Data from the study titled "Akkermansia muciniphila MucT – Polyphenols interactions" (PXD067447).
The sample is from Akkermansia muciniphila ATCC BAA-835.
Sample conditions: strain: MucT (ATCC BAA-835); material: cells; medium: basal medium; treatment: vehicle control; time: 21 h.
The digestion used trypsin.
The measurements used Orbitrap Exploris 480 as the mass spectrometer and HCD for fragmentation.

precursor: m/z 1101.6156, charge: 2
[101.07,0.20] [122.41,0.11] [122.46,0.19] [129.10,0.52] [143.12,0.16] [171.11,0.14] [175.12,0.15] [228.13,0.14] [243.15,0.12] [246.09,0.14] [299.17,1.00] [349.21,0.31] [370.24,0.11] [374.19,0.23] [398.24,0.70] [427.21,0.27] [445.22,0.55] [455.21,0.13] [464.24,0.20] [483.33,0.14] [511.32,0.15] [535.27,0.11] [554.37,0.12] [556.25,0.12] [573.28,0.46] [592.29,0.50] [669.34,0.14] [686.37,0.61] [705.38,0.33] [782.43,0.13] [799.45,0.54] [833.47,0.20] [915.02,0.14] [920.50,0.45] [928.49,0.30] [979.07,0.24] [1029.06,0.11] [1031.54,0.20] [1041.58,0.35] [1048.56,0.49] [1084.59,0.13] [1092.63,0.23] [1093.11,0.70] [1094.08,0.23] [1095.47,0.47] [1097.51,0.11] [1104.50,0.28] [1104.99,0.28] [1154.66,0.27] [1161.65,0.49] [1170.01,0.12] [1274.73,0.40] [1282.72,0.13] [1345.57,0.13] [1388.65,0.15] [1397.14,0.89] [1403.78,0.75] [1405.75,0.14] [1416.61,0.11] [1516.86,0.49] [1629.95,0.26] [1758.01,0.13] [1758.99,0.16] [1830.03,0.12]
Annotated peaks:
| m/z | ion |
|---|---|
| 349.21 | y3 |
| 464.24 | y4 |
| 535.27 | y5 |
| 592.29 | y6 |
| 705.38 | y7 |
| 833.47 | y8 |
| 920.50 | y9 |
| 1048.56 | y10 |
| 1161.65 | y11 |
| 1274.73 | y12 |
| 1403.78 | y13 |
| 1516.86 | y14 |
| 1629.95 | y15 |
| 1758.01 | y16 |
| 915.02 | y17^2 |
| 979.07 | y18^2 |
| 246.09 | b2 |
| 374.19 | b3 |
| 445.22 | b4 |
| 573.28 | b5 |
| 686.37 | b6 |
| 799.45 | b7 |
| 928.49 | b8 |
| 1041.58 | b9 |
| 1154.66 | b10 |
| 1282.72 | b11 |
| 129.10 | y1-H2O |
| 1031.54 | y10-NH3 |
| 427.21 | b4-H2O |
| 556.25 | b5-NH3 |
| 669.34 | b6-NH3 |
| 1093.11 | precursor-NH3^2 |
| 143.12 | int. LG-CO |
| 171.11 | int. LG |
| 243.15 | int. NK |
| 370.24 | int. KLGA |
| 101.07 | imm Q |
Hits:
1. MNKAQLIELIQSKLGADTTK, probability 99%
Precursor error: +3.5 ppm
Explained intensity: 64%
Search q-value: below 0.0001
Protein match: Histone family protein DNA-binding protein (Amuc_1896, B2UNJ4)
Position in protein: 1-20
Precursor neutral mass: 2201.217 Da